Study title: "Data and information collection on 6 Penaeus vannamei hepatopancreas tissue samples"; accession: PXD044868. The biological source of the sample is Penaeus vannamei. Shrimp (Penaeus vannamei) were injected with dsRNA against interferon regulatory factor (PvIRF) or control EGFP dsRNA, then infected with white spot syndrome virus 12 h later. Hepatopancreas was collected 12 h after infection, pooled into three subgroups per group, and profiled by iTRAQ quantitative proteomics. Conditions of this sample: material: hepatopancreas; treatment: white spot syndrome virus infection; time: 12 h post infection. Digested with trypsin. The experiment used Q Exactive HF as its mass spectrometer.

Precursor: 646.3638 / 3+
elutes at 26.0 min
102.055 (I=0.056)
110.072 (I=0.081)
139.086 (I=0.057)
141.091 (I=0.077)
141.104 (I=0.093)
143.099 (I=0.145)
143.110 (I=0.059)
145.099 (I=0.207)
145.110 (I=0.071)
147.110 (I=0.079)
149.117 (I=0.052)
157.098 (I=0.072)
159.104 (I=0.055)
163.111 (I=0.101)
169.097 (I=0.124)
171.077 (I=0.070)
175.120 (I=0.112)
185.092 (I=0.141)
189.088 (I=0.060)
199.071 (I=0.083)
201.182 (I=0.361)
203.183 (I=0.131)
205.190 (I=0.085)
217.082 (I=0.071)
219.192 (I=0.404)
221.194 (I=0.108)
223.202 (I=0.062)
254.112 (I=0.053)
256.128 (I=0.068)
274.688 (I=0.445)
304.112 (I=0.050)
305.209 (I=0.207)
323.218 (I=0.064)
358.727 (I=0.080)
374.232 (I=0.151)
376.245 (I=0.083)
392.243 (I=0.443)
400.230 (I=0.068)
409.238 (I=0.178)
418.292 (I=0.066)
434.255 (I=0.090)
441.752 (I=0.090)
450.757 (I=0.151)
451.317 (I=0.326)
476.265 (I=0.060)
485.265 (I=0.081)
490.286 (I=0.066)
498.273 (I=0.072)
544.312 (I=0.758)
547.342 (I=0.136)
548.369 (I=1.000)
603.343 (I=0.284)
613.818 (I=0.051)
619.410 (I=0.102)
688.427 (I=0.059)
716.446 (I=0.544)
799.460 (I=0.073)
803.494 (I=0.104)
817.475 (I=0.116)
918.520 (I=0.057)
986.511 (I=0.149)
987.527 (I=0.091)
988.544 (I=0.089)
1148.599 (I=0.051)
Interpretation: [iTRAQ8plex]-SPGGITTSESPAPK[iTRAQ8plex]
Conf.: confident
Modifications: an iTRAQ 8-plex tag on the N-terminus and an iTRAQ 8-plex tag on K14
Calculated monoisotopic mass: 1936.0727 Da
Precursor mass error: -1.6 ppm
Explained intensity: 34%
Bonds covered: 9 of 13
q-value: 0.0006
Order not fixed by the main ion series: P2-G4, I5-T6, S8-E9
Interpreted peaks: 102.055 imm(E); 256.128 internal SPA; 274.688 y2^2+; 304.112 internal SES; 358.727 y4^2+; 392.243 b1; 451.317 y1; 548.369 y2; 603.343 b4; 619.410 y3; 799.460 b6-18; 803.494 y5; 817.475 b6; 918.520 b7; 987.527 b8-18